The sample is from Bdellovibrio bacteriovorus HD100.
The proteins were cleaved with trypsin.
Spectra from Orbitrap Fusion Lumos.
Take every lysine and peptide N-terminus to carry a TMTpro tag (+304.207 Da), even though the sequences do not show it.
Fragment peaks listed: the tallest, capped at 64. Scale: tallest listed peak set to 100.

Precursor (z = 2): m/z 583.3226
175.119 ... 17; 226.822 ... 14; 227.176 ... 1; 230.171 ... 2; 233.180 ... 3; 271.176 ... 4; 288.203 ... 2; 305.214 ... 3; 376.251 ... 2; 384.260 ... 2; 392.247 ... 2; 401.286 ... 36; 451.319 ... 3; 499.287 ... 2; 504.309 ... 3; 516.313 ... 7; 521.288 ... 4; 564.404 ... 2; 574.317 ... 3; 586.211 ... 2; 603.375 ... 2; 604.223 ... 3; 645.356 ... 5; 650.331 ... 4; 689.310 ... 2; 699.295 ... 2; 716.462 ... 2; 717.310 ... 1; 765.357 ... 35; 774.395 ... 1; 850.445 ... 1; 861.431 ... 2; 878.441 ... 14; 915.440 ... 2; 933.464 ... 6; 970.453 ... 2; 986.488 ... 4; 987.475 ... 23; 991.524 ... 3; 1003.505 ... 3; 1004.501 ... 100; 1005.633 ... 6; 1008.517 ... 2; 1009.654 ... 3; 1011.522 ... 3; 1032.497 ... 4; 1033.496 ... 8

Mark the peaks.
175.119,y1
288.203,y2
401.286,y3
516.313,y4
645.356,y5
774.395,y6
392.247,b1
521.288,b2
650.331,b3
765.357,b4
878.441,b5
991.524,b6
271.176,y2-NH3
384.260,y3-NH3
499.287,y4-NH3
850.445,a5
574.317,parent-H2O^2
305.214,whole tag

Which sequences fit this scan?
SEEDLLR (0.99)

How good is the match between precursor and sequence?
Theoretical m/z 583.3228; mass error -0.4 ppm.

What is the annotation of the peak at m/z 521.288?
m/z 521.288 is assigned as b2, that is, the first 2 residues (SE), charge 1+.

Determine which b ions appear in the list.
b1, b2, b3, b4, b5 and b6.